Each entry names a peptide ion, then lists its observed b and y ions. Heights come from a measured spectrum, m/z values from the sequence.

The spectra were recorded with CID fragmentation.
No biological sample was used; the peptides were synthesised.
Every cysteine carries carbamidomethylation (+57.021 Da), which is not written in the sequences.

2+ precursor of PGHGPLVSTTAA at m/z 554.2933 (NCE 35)
161.09 1 y2+
262.14 6 y3+
280.15 2 b6++
292.14 3 b3+
329.69 2 b7++
349.16 4 b4+
363.19 4 y4+
373.20 2 b8++
423.73 5 b9++
446.21 3 b5+
450.22 23 y5+
474.25 28 b10++
505.77 4 y11++
509.77 36 b11++
559.30 4 b6+
658.37 100 b7+
662.37 3 y7+
745.40 18 b8+
759.42 6 y8+
816.45 5 y9+
846.45 9 b9+
947.49 7 b10+

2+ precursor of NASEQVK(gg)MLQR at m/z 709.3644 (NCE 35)
273.12 2 b3+
303.18 29 y2+
395.22 1 y5++
402.16 6 b4+
416.26 36 y3+
444.76 2 y6++
508.79 3 y7++
530.22 12 b5+
547.30 85 y4+
558.28 2 b9++
573.31 23 y8++
616.82 80 y9++
622.31 2 b10++
629.29 33 b6+
652.34 80 y10++
789.44 100 y5+
871.43 31 b7+
888.51 48 y6+
1002.47 14 b8+
1016.57 38 y7+
1115.55 23 b9+
1145.61 16 y8+
1232.64 10 y9+
1243.61 18 b10+

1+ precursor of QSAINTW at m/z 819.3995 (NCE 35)
287.14 21 b3+
306.14 8 y2+
400.22 62 b4+
420.19 25 y3+
514.26 54 b5+
533.27 25 y4+
604.31 25 y5+
615.31 100 b6+

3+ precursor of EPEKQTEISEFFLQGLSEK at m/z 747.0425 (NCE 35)
276.16 5 y2+
363.19 82 y3+
387.72 3 y7++
461.26 5 y8++
476.27 16 y4+
533.29 95 y5+
534.79 28 y9++
586.28 7 b10++
599.31 3 y10++
612.30 3 b5+
642.83 8 y11++
659.81 23 b11++
661.35 59 y6+
699.37 5 y12++
713.35 5 b6+
733.35 28 b12++
763.89 2 y13++
774.44 49 y7+
789.89 38 b13++
814.41 3 y14++
842.39 5 b7+
853.92 82 b14++
878.44 3 y15++
882.43 31 b15++
921.50 51 y8+
938.97 100 b16++
942.49 2 y16++
955.47 8 b8+
982.49 30 b17++
1007.01 5 y17++
1042.51 3 b9+
1047.01 26 b18++
1055.54 2 y18++
1068.57 21 y9+
1171.55 5 b10+
1197.61 7 y10+
1284.65 5 y11+
1318.62 2 b11+

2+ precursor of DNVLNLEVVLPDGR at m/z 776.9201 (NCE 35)
230.08 2 b2+
232.14 12 y2+
329.15 5 b3+
442.23 3 b4+
444.22 100 y4+
556.27 3 b5+
557.30 83 y5+
656.37 33 y6+
662.39 2 y12++
669.36 11 b6+
755.44 19 y7+
798.40 5 b7+
884.48 23 y8+
897.47 13 b8+
996.54 47 b9+
997.57 31 y9+
1109.62 74 b10+
1111.61 16 y10+
1224.69 7 y11+

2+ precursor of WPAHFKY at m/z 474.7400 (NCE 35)
182.08 84 y1+
284.14 25 b2+
297.66 6 y4++
310.18 23 y2+
320.16 2 b5++
333.17 29 y5++
355.18 23 b3+
381.70 54 y6++
384.20 94 b6++
457.24 75 y3+
492.24 20 b4+
594.30 32 y4+
639.30 23 b5+
665.34 75 y5+
762.39 100 y6+
767.40 60 b6+

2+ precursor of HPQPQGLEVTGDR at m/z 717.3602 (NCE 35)
235.12 18 b2+
363.18 3 b3+
448.22 4 y4+
536.28 14 y10++
544.28 1 b10++
547.28 6 y5+
588.29 3 b5+
600.30 7 y11++
630.30 2 b12++
648.83 50 y12++
676.33 8 y6+
789.41 1 y7+
846.43 4 y8+
887.44 3 b8+
974.49 5 y9+
1071.54 100 y10+
1087.55 1 b10+
1199.60 29 y11+
1259.60 5 b12+
1296.65 4 y12+

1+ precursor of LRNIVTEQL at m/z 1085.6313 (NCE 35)
384.24 4 b3+
497.32 3 b4+
589.32 1 y5+
596.39 4 b5+
697.44 5 b6+
826.48 60 b7+
954.54 18 b8+
972.55 100 y8+

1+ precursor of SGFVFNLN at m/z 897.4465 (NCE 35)
360.19 3 y3+
391.20 5 b4+
507.26 14 y4+
538.27 10 b5+
606.32 10 y5+
652.31 16 b6+
753.39 6 y6+
765.39 100 b7+
810.41 3 y7+